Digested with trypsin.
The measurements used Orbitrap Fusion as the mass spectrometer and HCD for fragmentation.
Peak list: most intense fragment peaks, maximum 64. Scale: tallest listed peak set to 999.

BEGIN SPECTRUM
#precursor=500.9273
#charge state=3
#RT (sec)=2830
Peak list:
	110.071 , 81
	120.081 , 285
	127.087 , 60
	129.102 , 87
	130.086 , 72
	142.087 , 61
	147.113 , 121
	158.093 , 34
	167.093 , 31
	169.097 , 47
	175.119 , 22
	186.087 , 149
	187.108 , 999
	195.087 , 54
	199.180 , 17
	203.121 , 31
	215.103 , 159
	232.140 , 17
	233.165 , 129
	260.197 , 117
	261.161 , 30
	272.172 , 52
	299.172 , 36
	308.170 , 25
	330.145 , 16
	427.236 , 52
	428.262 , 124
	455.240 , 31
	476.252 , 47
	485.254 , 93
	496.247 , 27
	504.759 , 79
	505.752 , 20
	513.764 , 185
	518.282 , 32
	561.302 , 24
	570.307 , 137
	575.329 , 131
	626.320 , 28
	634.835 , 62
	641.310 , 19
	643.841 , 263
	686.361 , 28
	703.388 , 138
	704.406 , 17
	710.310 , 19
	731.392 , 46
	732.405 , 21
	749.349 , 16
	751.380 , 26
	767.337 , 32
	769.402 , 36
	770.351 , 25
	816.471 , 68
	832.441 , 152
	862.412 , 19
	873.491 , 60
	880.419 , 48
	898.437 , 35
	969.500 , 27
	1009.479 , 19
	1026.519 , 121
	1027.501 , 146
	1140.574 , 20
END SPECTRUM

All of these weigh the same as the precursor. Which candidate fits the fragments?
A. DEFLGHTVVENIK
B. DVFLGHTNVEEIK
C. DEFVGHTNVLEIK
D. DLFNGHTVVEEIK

Choice B, DVFLGHTNVEEIK. The b and y ion matches total 2 for A, 12 for B, 3 for C and 3 for D.

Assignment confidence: 99%
Labelled peaks: y1 at 147.113; y2 at 260.197; y4 at 518.282; y6 at 731.392; y7 at 832.441; y8 at 969.500; y8^2 at 485.254; y9 at 1026.519; y9^2 at 513.764; y10^2 at 570.307; y11^2 at 643.841; b2 at 215.103; y1-H2O at 129.102; y1-NH3 at 130.086; y8-H2O^2 at 476.252; y9-H2O^2 at 504.759; y10-H2O^2 at 561.302; y11-H2O^2 at 634.835; a2 at 187.108; internal GH-CO at 167.093; internal GH at 195.087; internal FL-CO at 233.165; internal FL at 261.161; internal LGH at 308.170; internal FLGH at 455.240; immonium H at 110.071; immonium F at 120.081